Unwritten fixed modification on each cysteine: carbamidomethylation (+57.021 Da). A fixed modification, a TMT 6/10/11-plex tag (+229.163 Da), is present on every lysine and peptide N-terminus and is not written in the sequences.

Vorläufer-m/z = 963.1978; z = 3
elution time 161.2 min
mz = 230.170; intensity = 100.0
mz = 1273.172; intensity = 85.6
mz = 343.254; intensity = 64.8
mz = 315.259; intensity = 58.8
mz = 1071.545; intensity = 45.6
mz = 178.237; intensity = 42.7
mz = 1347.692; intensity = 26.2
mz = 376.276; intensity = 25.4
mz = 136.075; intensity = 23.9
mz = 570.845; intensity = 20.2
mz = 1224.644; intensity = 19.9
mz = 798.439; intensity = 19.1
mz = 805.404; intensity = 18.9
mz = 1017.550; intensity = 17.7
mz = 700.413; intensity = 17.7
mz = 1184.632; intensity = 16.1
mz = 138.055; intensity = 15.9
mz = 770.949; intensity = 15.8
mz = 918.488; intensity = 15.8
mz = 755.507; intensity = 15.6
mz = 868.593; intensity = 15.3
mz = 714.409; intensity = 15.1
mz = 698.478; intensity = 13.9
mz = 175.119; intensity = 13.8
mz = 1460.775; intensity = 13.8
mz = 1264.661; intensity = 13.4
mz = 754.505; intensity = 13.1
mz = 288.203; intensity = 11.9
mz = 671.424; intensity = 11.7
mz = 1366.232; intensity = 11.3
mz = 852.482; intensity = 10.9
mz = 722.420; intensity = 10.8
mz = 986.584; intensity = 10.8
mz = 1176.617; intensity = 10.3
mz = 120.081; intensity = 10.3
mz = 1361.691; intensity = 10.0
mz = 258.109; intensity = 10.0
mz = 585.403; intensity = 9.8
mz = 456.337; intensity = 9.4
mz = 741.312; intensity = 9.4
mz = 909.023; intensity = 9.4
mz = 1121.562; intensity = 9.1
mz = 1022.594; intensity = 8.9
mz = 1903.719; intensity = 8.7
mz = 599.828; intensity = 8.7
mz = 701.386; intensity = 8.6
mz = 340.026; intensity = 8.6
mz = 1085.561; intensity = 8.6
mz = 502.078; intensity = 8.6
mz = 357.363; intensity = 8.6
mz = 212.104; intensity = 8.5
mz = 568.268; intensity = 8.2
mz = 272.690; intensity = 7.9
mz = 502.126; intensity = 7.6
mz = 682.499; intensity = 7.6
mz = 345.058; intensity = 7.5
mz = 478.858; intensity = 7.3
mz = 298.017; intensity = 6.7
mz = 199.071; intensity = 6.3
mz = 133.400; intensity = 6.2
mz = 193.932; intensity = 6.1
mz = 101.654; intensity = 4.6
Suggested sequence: IPPKMDTWLYLGYEYVTALR
Certainty: 99%
Competing matches: none
Modified residues: only the fixed ones | Calculated mass: 2886.5760 Da | Cleavages seen: 10 of 19 | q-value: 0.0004 | Precursor neutral mass: 2886.572 Da | Residues the ladder does not order: P3-D6, T7-W8, G12-E14, Y15-A18
Ions assigned:
m/z 136.075: imm Y
m/z 175.119: y1
m/z 230.170: intact tag
m/z 288.203: y2
m/z 315.259: a1
m/z 343.254: b1
m/z 570.845: b6²⁺
m/z 701.386: int. PKMD
m/z 714.409: b8²⁺
m/z 722.420: y6
m/z 770.949: b9²⁺
m/z 798.439: int. PPKMD
m/z 852.482: b10²⁺
m/z 909.023: b11²⁺
m/z 1071.545: y9
m/z 1184.632: y10
m/z 1224.644: y18²⁺
m/z 1264.661: y19-NH3²⁺
m/z 1273.172: y19²⁺
m/z 1347.692: y11
m/z 1460.775: y12

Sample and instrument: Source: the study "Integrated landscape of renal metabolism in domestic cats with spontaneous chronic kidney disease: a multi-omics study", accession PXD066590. In terms of species, the sample is from Felis catus. Sample details: material: kidney medulla. The peptides result from digestion with trypsin. Mass spectrometer used: Orbitrap Fusion Lumos.